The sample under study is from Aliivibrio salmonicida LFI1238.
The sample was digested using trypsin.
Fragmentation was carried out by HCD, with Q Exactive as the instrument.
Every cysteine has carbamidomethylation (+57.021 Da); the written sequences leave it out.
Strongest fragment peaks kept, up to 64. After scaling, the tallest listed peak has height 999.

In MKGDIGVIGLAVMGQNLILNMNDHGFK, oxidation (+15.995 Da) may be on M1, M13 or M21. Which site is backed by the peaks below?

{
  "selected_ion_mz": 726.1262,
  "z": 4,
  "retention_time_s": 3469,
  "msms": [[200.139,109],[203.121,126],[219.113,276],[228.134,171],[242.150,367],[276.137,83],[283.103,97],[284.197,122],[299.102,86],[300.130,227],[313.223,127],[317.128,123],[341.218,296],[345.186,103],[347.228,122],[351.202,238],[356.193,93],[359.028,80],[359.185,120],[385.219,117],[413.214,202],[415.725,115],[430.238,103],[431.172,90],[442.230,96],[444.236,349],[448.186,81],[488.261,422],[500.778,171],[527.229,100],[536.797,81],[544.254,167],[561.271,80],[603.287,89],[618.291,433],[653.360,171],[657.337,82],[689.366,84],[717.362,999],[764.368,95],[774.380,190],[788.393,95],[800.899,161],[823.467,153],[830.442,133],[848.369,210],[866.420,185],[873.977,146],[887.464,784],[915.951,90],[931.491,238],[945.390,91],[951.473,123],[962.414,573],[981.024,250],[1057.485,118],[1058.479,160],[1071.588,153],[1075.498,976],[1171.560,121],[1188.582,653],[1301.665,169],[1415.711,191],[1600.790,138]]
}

The answer is M1, corresponding to M(+15.99)KGDIGVIGLAVMGQNLILNMNDHGFK. Ion evidence (b6+ at 618.291, b7+ at 717.362 and b9+ at 887.464) fits M1, not M13. The fragment evidence, b7+ at 717.362, b9+ at 887.464 and y9+ at 1075.498, agrees with M1 but not with M21.

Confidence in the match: 99%
Ion assignments: 717.36 is b7+; 1075.50 is y9+; 887.46 is b9+; 1188.58 is y10+; 962.41 is y8+; 618.29 is b6+; 488.26 is y4+; 242.15 is GLA internal; 444.24 is b9++; 341.22 is NLI internal; 351.20 is y3+; 300.13 is GQN internal; 848.37 is y7+; 413.21 is GQNL internal; 1415.71 is y12+; 866.42 is y15++; 500.78 is b10++; 228.13 is NL internal; 653.36 is b7-CH4SO+; 1301.67 is y11+; 1058.48 is y9-NH3+; 823.47 is b9-CH4SO+; 1071.59 is b11+; 830.44 is b8+; 317.13 is MGQ internal; 951.47 is y17++; 284.20 is IGL internal; 1171.56 is y10-NH3+; 359.19 is b7++; 1057.49 is y9-H2O+; 415.73 is b8++; 200.14 is NL-CO internal; 356.19 is QNL internal; 945.39 is y8-NH3+; 431.17 is MGQN internal; 915.95 is y16++; 603.29 is y5+; 689.37 is a7+; 276.14 is b2+; 448.19 is b4+; 561.27 is b5+